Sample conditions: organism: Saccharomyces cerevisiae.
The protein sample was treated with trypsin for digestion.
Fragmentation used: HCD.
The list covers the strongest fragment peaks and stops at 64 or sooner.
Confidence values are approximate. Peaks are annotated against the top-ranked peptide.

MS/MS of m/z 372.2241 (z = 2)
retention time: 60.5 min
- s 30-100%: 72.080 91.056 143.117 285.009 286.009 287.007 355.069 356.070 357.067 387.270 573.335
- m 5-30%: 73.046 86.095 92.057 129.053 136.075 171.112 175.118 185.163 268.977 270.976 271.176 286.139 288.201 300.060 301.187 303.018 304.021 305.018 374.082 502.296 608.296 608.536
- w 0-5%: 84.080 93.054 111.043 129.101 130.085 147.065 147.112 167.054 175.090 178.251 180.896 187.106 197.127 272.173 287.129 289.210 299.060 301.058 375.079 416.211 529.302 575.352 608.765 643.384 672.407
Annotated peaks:
  175.118 y1
  288.201 y2
  387.270 y3
  502.296 y4
  573.335 y5
  672.407 y6
  171.112 b2
  271.176 y2-NH3
  143.117 a2
  286.139 internal-VAD
  72.080 immonium V
  86.095 immonium L/I
Sequence: AVADVIR (almost certain)
Modifications: none; Monoisotopic mass: 742.4337 Da; Precursor error: -0.1 ppm; Observed mass: 742.434 Da; Order taken from the database: none